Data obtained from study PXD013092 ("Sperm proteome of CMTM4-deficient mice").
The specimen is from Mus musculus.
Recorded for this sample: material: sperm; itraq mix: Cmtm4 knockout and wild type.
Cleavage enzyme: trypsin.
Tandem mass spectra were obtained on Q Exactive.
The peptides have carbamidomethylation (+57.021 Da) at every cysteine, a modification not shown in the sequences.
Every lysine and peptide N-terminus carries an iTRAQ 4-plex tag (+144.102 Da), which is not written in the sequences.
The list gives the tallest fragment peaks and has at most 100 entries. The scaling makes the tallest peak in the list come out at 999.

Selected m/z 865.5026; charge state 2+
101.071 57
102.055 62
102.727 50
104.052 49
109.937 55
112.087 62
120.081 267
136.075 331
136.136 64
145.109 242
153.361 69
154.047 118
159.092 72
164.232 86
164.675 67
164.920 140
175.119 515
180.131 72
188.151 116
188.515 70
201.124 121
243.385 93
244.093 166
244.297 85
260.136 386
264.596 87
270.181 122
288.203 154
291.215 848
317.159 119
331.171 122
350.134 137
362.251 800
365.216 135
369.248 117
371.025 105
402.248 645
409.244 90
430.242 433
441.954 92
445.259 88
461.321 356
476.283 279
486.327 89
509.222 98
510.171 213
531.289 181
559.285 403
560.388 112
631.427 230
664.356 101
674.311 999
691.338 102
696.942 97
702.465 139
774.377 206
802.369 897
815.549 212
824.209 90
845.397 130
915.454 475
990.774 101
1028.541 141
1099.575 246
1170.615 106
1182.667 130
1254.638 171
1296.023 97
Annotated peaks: b5 674.31; b6 802.37; y1 291.22; y2 362.25; a3 402.25; b7 915.45; b3 430.24; b4 559.29; b1 260.14; y3 461.32; b9 1099.58; cleaved tag 145.11; y5 631.43; y7 815.55; a6 774.38; a4 531.29; internal DQ 244.09; b8 1028.54; y6 702.47; internal AVV 270.18; b2 317.16; internal LLAA 369.25; y4 560.39; b10 1170.62; imm(E) 102.06; imm(Q) 101.07
ID: DGLEDQLLAAVVAK 99%
Calculated monoisotopic mass: 1728.9865 Da; Error: +2.4 ppm; Share of listed intensity explained: 63%; Bonds covered: 13 of 13; Species: Mus musculus; Measured neutral mass: 1728.991 Da